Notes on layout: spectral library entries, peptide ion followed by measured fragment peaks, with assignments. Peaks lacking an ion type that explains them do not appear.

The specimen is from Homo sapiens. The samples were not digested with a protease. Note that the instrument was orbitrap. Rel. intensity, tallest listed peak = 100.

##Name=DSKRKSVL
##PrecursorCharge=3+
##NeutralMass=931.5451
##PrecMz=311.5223
132.102 [41] (y_1)
175.072 [13] (a_2)
203.067 [3] (b_2)
308.182 [5] (b_5^2)
365.751 [6] (y_6^2)
392.227 [3] (b_7-18^2)
392.721 [3] (b_7-17^2)
487.265 [2] (b_4)
587.364 [6] (a_5)
597.346 [2] (b_5-18)
615.360 [9] (b_5)
684.379 [7] (b_6-18)
702.391 [17] (b_6)
773.464 [100] (a_7)
799.514 [4] (y_7-18)
801.460 [15] (b_7)
817.527 [19] (y_7)
END
Confidence in the match: 99%

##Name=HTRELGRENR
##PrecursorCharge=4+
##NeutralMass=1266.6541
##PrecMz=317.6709
158.093 [4] (y_1-17)
175.119 [16] (y_1)
198.112 [3] (b_3^2)
239.115 [3] (b_2)
258.157 [2] (internal TR)
262.633 [3] (b_4^2)
272.136 [6] (y_2-17)
279.144 [5] (y_4-17^2)
289.163 [15] (y_2)
307.165 [4] (y_5-18^2)
387.198 [5] (internal TRE)
400.195 [6] (y_3-18)
418.205 [10] (y_3)
456.259 [2] (internal RELG)
614.301 [10] (y_5-17)
631.329 [21] (y_5)
694.365 [4] (b_6)
744.413 [22] (y_6)
855.444 [12] (y_7-18)
873.455 [21] (y_7)
1012.530 [9] (y_8-17)
1029.558 [11] (y_8)
1130.604 [100] (y_9)
1267.662 [69] (prec)
END
Confidence in the match: 99%

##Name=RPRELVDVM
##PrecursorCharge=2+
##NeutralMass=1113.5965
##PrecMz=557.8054
150.059 [6] (y_1)
187.108 [4] (internal VD-28)
215.103 [2] (internal VD)
249.127 [2] (y_2)
326.699 [2] (b_5^2)
511.311 [4] (a_4)
522.279 [5] (b_4-17)
539.306 [6] (b_4)
549.292 [3] (prec-17^2)
635.364 [8] (b_5-17)
710.383 [6] (internal PRELVD)
734.431 [3] (b_6-17)
751.460 [6] (b_6)
849.460 [39] (b_7-17)
866.485 [100] (b_7)
948.529 [2] (b_8-17)
958.507 [6] (y_8)
965.555 [7] (b_8)
1114.600 [51] (prec)
END
Confidence in the match: 99%

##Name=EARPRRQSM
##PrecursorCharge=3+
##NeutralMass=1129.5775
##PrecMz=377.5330
150.059 [18] (y_1)
173.092 [8] (a_2)
183.077 [12] (b_2-18)
237.090 [6] (y_2)
379.194 [9] (y_6-17^2)
491.270 [8] (b_8^2)
677.347 [11] (y_5)
748.433 [17] (b_6-18)
757.380 [18] (y_6-17)
766.449 [16] (b_6)
774.404 [71] (y_6)
866.508 [21] (a_7)
877.476 [31] (b_7-17)
894.503 [40] (b_7)
913.478 [41] (y_7-17)
953.546 [14] (a_8)
964.509 [49] (b_8-17)
981.535 [99] (b_8)
984.516 [94] (y_8-17)
1130.583 [100] (prec)
END
Confidence in the match: 99%